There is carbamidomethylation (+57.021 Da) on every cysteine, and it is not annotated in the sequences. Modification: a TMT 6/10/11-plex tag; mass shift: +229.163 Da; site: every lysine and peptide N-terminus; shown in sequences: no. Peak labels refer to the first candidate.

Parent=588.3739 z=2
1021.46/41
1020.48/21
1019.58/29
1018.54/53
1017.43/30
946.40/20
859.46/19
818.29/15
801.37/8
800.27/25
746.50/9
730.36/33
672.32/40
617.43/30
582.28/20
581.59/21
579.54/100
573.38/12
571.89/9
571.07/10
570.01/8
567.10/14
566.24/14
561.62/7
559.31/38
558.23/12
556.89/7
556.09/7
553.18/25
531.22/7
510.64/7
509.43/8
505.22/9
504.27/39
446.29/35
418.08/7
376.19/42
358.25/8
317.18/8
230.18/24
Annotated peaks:
376.19,y1 +K
504.27,y3 +GA
617.43,y4 +L
730.36,y5 +L
446.29,b2 +DT
559.31,b3 +L
672.32,b4 +L
800.27,b6 +GA
358.25,y1-H2O
317.18,a1
418.08,a2
531.22,a3
579.54,parent-H2O++
505.22,y3 isotope
801.37,b6 isotope
Shortlist:
  DTLLGAK	tentative
  ESLLAGK	doubtful
Another sequence also explains some of the peaks.
Measured neutral mass: 1174.733 Da

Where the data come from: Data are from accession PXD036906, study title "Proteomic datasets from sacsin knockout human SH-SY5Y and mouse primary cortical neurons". The sample material stems from Mus musculus. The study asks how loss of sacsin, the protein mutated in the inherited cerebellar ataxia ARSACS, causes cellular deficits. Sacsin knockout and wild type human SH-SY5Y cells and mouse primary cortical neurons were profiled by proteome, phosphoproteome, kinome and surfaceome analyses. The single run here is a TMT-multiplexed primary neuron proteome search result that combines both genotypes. The proteins underwent trypsin digestion. Precursors were fragmented using CID. Fragment tolerance: 0.5 m/z.